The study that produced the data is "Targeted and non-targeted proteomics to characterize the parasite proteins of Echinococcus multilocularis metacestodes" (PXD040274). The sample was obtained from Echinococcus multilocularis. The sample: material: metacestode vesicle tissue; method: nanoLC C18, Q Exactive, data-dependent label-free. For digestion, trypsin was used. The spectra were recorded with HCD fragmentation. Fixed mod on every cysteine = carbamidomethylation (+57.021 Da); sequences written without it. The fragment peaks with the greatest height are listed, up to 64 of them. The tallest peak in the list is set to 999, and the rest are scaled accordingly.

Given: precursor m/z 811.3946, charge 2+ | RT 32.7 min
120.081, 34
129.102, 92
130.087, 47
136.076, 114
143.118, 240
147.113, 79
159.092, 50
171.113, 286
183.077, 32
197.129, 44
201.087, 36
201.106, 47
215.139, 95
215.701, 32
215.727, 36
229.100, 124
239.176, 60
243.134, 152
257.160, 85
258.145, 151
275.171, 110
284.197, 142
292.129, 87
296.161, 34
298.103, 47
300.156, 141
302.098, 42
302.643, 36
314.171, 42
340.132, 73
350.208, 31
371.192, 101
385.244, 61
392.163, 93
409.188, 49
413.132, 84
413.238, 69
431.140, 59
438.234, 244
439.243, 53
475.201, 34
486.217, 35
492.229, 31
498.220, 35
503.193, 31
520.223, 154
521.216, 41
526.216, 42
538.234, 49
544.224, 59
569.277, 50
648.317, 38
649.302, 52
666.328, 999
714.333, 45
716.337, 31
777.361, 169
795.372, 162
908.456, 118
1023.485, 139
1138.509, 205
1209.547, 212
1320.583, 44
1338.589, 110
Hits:
  LGIEADDIEPMYQK (very strong, 99%)
Modifications: none
Theoretical neutral mass: 1620.7705 Da
Mass error: +2.5 ppm
Share of listed intensity explained: 83%
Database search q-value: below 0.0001
From protein: Large ribosomal subunit protein uL18 (EmuJ_000217700, A0A087W1E5)
Location: 228-241
Organism: Echinococcus multilocularis
Stretches of unproven order: L1-G2
Fragment annotation: 129.102 y1-H2O | 130.087 y1-NH3 | 136.076 imm. Y | 143.118 a2 | 147.113 y1 | 171.113 b2 | 183.077 int(EA-H2O) | 201.087 int(EA) | 201.106 int(PM-CO) | 215.139 int(IE-CO) | 229.100 int(PM) | 243.134 int(IE) | 257.160 y2-H2O | 258.145 y2-NH3 | 275.171 y2 | 284.197 b3 | 292.129 int(YQ) | 296.161 int(IEA-H2O) | 300.156 int(GIE) | 302.098 int(ADD) | 314.171 int(IEA) | 371.192 int(GIEA) | 385.244 a4 | 392.163 int(PMY) | 413.238 b4 | 431.140 int(EADD) | 438.234 y3 | 520.223 int(PMYQ) | 569.277 y4 | 649.302 y5-NH3 | 666.328 y5 | 714.333 b7 | 777.361 y6-H2O | 795.372 y6 | 908.456 y7 | 1023.485 y8 | 1138.509 y9 | 1209.547 y10 | 1320.583 y11-H2O | 1338.589 y11